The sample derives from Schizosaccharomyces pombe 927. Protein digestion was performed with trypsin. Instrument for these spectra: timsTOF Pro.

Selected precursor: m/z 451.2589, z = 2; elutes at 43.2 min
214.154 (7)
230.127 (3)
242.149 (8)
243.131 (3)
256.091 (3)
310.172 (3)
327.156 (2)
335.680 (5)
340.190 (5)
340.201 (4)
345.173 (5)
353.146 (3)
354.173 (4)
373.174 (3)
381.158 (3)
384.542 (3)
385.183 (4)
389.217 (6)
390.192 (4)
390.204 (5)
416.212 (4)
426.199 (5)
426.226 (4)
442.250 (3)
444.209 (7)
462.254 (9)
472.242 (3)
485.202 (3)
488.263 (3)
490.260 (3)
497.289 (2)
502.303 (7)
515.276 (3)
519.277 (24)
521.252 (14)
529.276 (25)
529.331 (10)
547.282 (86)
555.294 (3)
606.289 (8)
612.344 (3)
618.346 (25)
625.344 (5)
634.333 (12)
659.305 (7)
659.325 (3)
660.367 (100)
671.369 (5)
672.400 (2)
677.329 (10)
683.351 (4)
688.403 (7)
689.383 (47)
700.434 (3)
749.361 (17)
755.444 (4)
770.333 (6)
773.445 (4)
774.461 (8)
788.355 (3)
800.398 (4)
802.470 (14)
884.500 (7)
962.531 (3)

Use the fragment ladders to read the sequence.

The uncharged mass of the precursor at m/z 451.2589 (2+) is 900.503 Da.

From the C-terminus, the y series, with water plus one proton (19.018) as its origin:
y 389.217: +370.199 = a stretch of undetermined residues
y 490.260: +101.043 = T
y 547.282: +57.022 = G
y 660.367: +113.085 = L/I
y 773.445: +113.078 = L/I
Beyond the last y ion, up to the whole peptide (MH+): 128.07 = Q

Together the steps give QLLGT[gap 370.199], with each open stretch written as its mass. L stands for leucine or isoleucine, which have the same mass.

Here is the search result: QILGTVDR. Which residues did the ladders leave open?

370.199 = VDR (calculated 370.196)
The peptide's calculated mass is 900.503 Da.

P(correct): 0.99
Labelled peaks: a2 214.154, b2 242.149, internal-GTVD 373.174, y3 389.217, p-H2O++ 442.250, y4 490.260, y5-H2O 529.276, y5 547.282, y6 660.367, y7-H2O 755.444, y7 773.445